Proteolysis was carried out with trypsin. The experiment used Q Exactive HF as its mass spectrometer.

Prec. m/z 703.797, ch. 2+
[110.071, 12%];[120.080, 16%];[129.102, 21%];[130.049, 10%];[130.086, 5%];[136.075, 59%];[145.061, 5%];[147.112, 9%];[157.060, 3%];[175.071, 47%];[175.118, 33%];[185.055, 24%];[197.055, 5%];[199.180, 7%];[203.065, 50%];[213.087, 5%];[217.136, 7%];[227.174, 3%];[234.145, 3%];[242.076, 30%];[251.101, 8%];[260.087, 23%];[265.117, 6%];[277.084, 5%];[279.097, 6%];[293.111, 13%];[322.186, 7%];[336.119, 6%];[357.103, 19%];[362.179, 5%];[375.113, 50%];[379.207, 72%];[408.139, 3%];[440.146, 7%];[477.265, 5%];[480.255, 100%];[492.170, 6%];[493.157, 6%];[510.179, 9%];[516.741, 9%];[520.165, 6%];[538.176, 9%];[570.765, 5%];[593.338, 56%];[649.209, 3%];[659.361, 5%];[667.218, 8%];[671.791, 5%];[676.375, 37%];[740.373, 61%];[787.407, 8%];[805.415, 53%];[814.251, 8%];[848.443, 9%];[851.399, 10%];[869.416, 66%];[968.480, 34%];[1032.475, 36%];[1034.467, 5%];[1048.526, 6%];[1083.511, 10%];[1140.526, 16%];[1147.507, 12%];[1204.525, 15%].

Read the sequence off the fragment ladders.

A precursor at m/z 703.797 with charge 2+ means a neutral mass of 1405.579 Da.

y ions, from the C-terminus, starting at water plus a proton (19.018):
y1 175.118: +156.100 = R
y2 322.186: +147.068 = F
y3 379.207: +57.021 = G
y4 480.255: +101.048 = T
y5 593.338: +113.083 = L/I
y6 740.373: +147.035 = M(+15.99)
y7 869.416: +129.043 = E
y8 1032.475: +163.059 = Y
y9 1147.507: +115.032 = D
y10 1204.525: +57.018 = G
Gap from the last y ion to MH+: 202.06 = a gap (could be A + M, or D + S, in either order)

b series (read from the N-terminus; start 1.007, a proton):
b2 203.065: +202.058 = a gap (could be A + M, or D + S, in either order)
b3 260.087: +57.022 = G
b4 375.113: +115.026 = D
b5 538.176: +163.063 = Y
b6 667.218: +129.042 = E
b7 814.251: +147.033 = M(+15.99)

Combined: (202.058 Da)GDYEM[Oxidation]LTGFR. These steps give only the mass of each gap. Each L may be isoleucine.

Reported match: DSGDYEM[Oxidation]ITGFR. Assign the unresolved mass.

The gap of 202.058 is DS, calculated 202.059.
The whole peptide comes to 1405.582 Da, against 1405.579 measured.

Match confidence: high, 99%
Fragment annotation: 175.118 y1; 322.186 y2; 379.207 y3; 480.255 y4; 593.338 y5; 740.373 y6; 869.416 y7; 1032.475 y8; 516.741 y8²⁺; 1147.507 y9; 1204.525 y10; 203.065 b2; 260.087 b3; 375.113 b4; 538.176 b5; 667.218 b6; 814.251 b7; 362.179 y3-NH3; 676.375 y6-CH4SO; 805.415 y7-CH4SO; 851.399 y7-H2O; 968.480 y8-CH4SO; 1083.511 y9-CH4SO; 1140.526 y10-CH4SO; 185.055 b2-H2O; 242.076 b3-H2O; 357.103 b4-H2O; 520.165 b5-H2O; 649.209 b6-H2O; 175.071 a2; 510.179 a5; 145.061 int(SG); 251.101 int(DY-CO); 265.117 int(YE-CO); 277.084 int(EM[Oxidation]); 279.097 int(DY); 293.111 int(YE); 336.119 int(GDY); 408.139 int(DYE); 440.146 int(YEM[Oxidation]); 120.080 immonium F; 136.075 immonium Y